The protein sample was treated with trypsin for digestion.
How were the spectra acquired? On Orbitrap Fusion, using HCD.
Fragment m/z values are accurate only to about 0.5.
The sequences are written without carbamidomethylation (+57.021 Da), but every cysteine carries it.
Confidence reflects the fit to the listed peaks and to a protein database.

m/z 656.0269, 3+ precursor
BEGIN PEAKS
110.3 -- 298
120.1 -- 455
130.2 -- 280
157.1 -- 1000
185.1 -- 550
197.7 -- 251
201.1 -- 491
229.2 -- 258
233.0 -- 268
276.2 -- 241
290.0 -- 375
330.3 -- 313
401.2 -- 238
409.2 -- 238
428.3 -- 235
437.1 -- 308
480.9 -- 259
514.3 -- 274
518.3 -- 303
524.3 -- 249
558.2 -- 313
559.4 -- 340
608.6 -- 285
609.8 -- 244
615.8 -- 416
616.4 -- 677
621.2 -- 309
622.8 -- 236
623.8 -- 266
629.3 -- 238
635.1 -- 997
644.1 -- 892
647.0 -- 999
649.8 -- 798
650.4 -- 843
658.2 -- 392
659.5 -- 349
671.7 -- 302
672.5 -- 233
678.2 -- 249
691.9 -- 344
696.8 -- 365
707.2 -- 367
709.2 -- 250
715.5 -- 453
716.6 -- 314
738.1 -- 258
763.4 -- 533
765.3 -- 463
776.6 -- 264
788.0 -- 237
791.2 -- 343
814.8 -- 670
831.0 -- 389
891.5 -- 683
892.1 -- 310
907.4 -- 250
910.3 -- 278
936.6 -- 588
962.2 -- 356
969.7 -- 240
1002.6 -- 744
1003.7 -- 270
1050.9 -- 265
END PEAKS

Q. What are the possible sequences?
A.
1. ALSELAIHEPAAFAAVVEK 99%

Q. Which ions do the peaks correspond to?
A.
a2	157.1
y12++	635.1
precursor-H2O+++	650.4
y10	1002.6
y17++	891.5
y6	616.4
b2	185.1
y7	763.4
imm F	120.1
imm H	110.3
b5	514.3
y10 M+1	1003.7
b15-H2O++	738.1
y2	276.2
b4	401.2

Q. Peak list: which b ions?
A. b2, b4 and b5.